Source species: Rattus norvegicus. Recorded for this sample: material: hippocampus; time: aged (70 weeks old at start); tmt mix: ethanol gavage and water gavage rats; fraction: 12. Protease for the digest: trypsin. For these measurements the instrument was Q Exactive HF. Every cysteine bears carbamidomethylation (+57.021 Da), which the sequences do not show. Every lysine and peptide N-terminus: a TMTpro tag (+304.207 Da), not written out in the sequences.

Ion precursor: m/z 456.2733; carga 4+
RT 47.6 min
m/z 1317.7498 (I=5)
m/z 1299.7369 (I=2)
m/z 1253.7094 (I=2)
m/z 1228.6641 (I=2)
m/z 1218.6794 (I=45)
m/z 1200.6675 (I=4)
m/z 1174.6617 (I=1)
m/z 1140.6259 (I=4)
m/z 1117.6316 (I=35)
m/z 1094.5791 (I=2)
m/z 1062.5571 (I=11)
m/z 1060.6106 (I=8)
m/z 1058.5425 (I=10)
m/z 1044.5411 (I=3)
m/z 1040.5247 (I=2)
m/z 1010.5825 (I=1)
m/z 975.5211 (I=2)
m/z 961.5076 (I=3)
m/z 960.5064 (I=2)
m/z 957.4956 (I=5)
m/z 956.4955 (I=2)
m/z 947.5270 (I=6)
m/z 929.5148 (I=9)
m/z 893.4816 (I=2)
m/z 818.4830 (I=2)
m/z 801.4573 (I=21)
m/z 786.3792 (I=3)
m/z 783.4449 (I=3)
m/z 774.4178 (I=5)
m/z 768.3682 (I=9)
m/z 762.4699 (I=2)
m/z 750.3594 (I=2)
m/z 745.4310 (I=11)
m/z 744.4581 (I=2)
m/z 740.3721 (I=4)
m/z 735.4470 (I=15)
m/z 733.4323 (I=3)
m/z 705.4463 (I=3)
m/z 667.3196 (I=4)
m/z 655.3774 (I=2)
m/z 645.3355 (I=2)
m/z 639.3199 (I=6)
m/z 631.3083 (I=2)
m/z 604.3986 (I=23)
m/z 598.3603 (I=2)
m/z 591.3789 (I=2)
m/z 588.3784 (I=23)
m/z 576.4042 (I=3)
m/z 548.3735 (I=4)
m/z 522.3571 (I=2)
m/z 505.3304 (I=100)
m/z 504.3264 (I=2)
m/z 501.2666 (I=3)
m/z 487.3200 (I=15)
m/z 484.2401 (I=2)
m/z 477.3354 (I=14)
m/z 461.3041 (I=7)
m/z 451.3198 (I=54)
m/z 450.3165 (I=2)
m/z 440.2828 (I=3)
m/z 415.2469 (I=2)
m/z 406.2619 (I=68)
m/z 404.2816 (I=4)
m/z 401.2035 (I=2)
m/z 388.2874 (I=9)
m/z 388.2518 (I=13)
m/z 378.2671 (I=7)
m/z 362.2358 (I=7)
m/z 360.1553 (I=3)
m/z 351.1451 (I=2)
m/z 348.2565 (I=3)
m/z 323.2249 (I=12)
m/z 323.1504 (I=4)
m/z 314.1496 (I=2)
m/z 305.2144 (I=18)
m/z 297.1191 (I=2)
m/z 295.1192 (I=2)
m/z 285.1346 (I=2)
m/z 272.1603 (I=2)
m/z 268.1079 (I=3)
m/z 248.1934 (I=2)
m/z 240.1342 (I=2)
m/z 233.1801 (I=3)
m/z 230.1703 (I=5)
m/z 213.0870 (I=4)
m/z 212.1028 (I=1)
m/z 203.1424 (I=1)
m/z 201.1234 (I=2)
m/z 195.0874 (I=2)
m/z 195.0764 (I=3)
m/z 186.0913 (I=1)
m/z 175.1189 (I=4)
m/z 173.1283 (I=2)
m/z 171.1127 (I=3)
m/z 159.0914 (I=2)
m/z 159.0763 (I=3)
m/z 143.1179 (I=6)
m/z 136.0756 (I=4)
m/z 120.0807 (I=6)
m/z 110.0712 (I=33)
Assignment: TVVTGIEMVHK
Assignment confidence: moderate
Peaks accounted for: b2 (505.3304), b1 (406.2619), y1 (451.3198), y8 (1218.6794), y7 (1117.6316), imm(H) (110.0712), y2 (588.3784), b3 (604.3986), y4-NH3 (801.4573), whole tag (305.2144), b2-H2O (487.3200), a2 (477.3354), y5-H2O (929.5148), y6 (1060.6106), a1 (378.2671), y5 (947.5270), GI-CO internal (143.1179), y9 (1317.7498), y8-H2O (1200.6675), GI internal (171.1127), b4 (705.4463), a3 (576.4042), TG internal (159.0763), TGI internal (272.1603), b5-H2O (744.4581), VT internal (201.1234), y4 (818.4830), y9-H2O (1299.7369), VT-CO internal (173.1283), TGIE internal (401.2035), b5 (762.4699)